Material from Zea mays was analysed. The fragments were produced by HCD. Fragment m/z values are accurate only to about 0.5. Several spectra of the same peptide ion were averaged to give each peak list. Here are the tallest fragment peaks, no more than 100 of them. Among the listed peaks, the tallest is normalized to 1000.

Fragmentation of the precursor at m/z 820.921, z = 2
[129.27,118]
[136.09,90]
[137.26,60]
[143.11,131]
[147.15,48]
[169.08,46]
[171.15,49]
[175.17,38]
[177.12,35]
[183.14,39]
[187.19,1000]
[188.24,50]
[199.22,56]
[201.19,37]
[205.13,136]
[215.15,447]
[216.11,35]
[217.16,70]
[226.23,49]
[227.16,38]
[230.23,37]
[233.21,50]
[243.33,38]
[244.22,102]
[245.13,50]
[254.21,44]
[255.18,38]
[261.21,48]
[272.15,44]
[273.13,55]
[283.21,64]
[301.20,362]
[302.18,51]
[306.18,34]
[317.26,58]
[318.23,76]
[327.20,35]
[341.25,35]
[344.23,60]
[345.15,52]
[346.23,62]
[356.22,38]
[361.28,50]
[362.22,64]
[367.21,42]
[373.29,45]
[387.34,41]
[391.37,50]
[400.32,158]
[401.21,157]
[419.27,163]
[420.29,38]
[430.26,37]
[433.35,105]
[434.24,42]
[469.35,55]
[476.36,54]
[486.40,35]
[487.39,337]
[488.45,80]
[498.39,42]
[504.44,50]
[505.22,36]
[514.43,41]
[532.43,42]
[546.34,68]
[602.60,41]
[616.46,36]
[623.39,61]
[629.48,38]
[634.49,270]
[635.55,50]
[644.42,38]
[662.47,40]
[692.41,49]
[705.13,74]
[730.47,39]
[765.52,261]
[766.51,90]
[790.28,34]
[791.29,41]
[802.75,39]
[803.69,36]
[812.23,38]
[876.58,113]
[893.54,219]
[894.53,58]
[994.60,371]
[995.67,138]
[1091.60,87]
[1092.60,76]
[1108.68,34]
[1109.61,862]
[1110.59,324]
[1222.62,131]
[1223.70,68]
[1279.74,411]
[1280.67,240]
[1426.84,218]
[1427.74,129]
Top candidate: TLFGIDTQMFSVGPK
Conf.: very high, 99%
Calculated mass: 1639.8280 Da | Bonds covered: 13 of 14
Peak labels: 129.27: y(1)-H2O+, 147.15: y(1)+, 187.19: a(2)+, 215.15: b(2)+, 226.23: y(2)-H2O+, 244.22: y(2)+, 283.21: y(3)-H2O+, 301.20: y(3)+, 344.23: b(3)-H2O+, 362.22: b(3)+, 391.37: a(4)+, 400.32: y(4)+, 419.27: b(4)+, 420.29: b(4)+ M+1, 469.35: y(5)-H2O+, 487.39: y(5)+, 488.45: y(5)+ M+1, 504.44: a(5)+, 514.43: b(5)-H2O+, 532.43: b(5)+, 616.46: y(6)-H2O+, 629.48: b(6)-H2O+, 634.49: y(6)+, 635.55: y(6)+ M+1, 730.47: b(7)-H2O+, 765.52: y(7)+, 766.51: y(7)+ M+1, 876.58: b(8)+, 893.54: y(8)+, 894.53: y(8)+ M+1, 994.60: y(9)+, 995.67: y(9)+ M+1, 1091.60: y(10)-H2O+, 1109.61: y(10)+, 1110.59: y(10)+ M+1, 1222.62: y(11)+, 1279.74: y(12)+, 1280.67: y(12)+ M+1, 1426.84: y(13)+, 1427.74: y(13)+ M+1